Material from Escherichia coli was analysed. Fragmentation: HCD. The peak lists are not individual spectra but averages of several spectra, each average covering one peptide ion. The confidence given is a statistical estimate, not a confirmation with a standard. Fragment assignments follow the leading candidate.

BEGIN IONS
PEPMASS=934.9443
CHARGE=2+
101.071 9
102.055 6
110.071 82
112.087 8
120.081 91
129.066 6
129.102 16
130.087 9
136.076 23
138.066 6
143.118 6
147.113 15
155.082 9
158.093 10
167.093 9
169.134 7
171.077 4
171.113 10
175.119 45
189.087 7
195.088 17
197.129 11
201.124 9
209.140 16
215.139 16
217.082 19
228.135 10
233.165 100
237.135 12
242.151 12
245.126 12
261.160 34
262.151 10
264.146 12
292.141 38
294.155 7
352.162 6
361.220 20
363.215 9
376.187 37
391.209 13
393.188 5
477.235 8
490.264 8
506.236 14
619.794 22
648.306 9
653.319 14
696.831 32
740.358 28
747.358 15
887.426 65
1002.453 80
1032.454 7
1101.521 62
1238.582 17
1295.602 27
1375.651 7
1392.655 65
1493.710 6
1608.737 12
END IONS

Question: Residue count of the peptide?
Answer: Its length is 16 residues.

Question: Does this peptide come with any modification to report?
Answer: None.

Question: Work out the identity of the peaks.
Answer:
102.055 → immonium E
110.071 → immonium H
112.087 → immonium R-NH3
120.081 → immonium F
136.076 → immonium Y
155.082 → int PG
158.093 → y(1)-NH3+
167.093 → int GH-CO
175.119 → y(1)+
189.087 → int DT-CO
195.088 → int GH
209.140 → int HV-CO
217.082 → int DT
233.165 → a(2)+
237.135 → int HV
245.126 → y(2)-NH3+
261.160 → b(2)+
262.151 → y(2)+
292.141 → int PGH
294.155 → int GHV
352.162 → int HVD
361.220 → y(3)+
376.187 → b(3)+
391.209 → int PGHV
393.188 → int TPGH
477.235 → b(4)+
490.264 → y(4)+
506.236 → int PGHVD
619.794 → y(10)++
648.306 → y(11)++
696.831 → y(12)++
740.358 → y(6)+
747.358 → y(13)++
887.426 → y(7)+
1002.453 → y(8)+
1101.521 → y(9)+
1238.582 → y(10)+
1295.602 → y(11)+
1392.655 → y(12)+
1493.710 → y(13)+
1608.737 → y(14)+

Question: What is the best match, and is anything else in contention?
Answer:
1) FIDTPGHVDFSYEVSR (prob. 99%)

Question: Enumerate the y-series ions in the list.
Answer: y1, y2, y3, y4, y6, y7, y8, y9, y10, y11, y12, y13 and y14.